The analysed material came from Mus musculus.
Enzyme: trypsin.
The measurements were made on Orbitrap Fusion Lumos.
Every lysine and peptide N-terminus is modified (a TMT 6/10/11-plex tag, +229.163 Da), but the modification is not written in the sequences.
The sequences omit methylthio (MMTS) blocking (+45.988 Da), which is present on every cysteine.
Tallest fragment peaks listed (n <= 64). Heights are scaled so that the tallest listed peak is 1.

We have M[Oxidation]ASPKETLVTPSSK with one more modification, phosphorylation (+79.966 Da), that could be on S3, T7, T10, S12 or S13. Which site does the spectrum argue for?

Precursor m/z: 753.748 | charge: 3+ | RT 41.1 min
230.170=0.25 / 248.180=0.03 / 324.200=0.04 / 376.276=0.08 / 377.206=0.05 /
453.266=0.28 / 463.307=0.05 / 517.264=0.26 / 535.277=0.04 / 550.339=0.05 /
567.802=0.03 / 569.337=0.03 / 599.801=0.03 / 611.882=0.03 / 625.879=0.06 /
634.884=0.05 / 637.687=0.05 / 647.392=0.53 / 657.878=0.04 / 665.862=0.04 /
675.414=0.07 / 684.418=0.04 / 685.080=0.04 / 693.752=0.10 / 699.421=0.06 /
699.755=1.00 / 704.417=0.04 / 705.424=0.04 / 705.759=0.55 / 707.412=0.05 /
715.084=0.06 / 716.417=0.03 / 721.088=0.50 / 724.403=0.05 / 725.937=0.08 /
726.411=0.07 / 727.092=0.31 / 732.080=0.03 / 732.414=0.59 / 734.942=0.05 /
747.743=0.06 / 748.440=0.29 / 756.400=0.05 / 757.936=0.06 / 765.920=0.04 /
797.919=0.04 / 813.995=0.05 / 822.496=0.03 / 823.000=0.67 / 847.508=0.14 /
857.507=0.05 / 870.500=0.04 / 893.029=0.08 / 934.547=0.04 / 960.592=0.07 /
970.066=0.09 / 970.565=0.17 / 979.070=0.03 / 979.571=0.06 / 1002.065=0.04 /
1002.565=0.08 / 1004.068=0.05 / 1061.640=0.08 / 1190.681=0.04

Fits S3, not T7: y11^2 at 823.000, y8 at 1061.640 and y9 at 1190.681. There is a fit between y5 at 748.440, y11^2 at 823.000 and y6 at 847.508 and S3, and none between y5 at 748.440, y11^2 at 823.000 and y6 at 847.508 and T10. Localization to S3 is in line with y4 at 647.392, y5 at 748.440 and y11^2 at 823.000; localization to S12 is not. The modification sits at S3, so the peptide is M[Oxidation]AS[Phospho]PKETLVTPSSK.

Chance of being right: 99%
Annotation: 230.17 = tag ion, 324.20 = y4^2, 376.28 = y1, 377.21 = b1, 463.31 = y2, 517.26 = b3-98, 535.28 = b5^2, 550.34 = y3, 599.80 = b6^2, 647.39 = y4, 657.88 = b8-98^2, 707.41 = b9-98^2, 721.09 = precursor-98^3, 732.41 = precursor-64^3, 747.74 = precursor-18^3, 748.44 = y5, 756.40 = b9^2, 757.94 = b10-98^2, 797.92 = b10-18^2, 814.00 = y11-18^2, 823.00 = y11^2, 847.51 = y6, 857.51 = y12-98^2, 893.03 = y13-98^2, 960.59 = y7, 1061.64 = y8, 1190.68 = y9